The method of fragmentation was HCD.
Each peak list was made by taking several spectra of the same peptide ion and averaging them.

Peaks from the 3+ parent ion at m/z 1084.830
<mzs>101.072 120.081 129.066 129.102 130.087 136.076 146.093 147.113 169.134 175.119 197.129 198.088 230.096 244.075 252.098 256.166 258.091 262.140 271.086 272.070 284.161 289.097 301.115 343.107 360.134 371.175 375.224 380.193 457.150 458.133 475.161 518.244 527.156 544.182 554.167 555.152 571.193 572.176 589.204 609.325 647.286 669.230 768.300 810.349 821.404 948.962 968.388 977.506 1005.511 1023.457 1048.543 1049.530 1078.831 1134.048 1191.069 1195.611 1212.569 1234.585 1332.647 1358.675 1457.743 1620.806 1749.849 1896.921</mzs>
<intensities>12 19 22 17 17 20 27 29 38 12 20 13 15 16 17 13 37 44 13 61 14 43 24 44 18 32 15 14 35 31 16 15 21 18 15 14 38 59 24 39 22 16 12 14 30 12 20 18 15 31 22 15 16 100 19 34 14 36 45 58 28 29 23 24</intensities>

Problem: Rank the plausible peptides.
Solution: QC[+57.0215]ADNPVSNPC[+57.0215]LFEYVYFARPDSFIDK
How sure: 0.99
Also possible: none

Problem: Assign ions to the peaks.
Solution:
147.113,y_1 +K
262.140,y_2 +D
375.224,y_3 +I
609.325,y_5 +SF
821.404,y_7 +PD
977.506,y_8 +R
1048.543,y_9 +A
1195.611,y_10 +F
1358.675,y_11 +Y
1457.743,y_12 +V
1620.806,y_13 +Y
1749.849,y_14 +E
1896.921,y_15 +F
948.962,y_15++
1005.511,y_16++ +L
1134.048,y_18++ +PC[+57.0215]
1191.069,y_19++ +N
1234.585,y_20++ +S
1332.647,y_22++ +PV
289.097,b_2 +QC[+57.0215]
360.134,b_3 +A
475.161,b_4 +D
589.204,b_5 +N
129.102,y_1-H2O
130.087,y_1-NH3
271.086,b_2-H2O
272.070,b_2-NH3
343.107,b_3-NH3
457.150,b_4-H2O
458.133,b_4-NH3
571.193,b_5-H2O
572.176,b_5-NH3
669.230,b_6-NH3
768.300,b_7-NH3
968.388,b_9-H2O
101.072,a_1
1078.831,prec-H2O+++
169.134,internal-PV-CO
197.129,internal-PV
230.096,internal-PC[+57.0215]-CO
258.091,internal-PC[+57.0215]
284.161,internal-PVS
301.115,internal-ADN
371.175,internal-PC[+57.0215]L
518.244,internal-PC[+57.0215]LF
647.286,internal-PC[+57.0215]LFE
810.349,internal-PC[+57.0215]LFEY
120.081,immonium F
136.076,immonium Y
1049.530,y_9 iso1

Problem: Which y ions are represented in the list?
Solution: y1, y2, y3, y5, y7, y8, y9, y10, y11, y12, y13, y14, y15, y16, y18, y19, y20 and y22.

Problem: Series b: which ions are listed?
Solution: b2, b3, b4 and b5.

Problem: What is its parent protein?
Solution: Amidophosphoribosyltransferase (purF, P0AG16), residues 243 to 269.

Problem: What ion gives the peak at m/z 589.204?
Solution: That peak, m/z 589.204, is b_5: the first 5 residues (QCADN), charge 1+.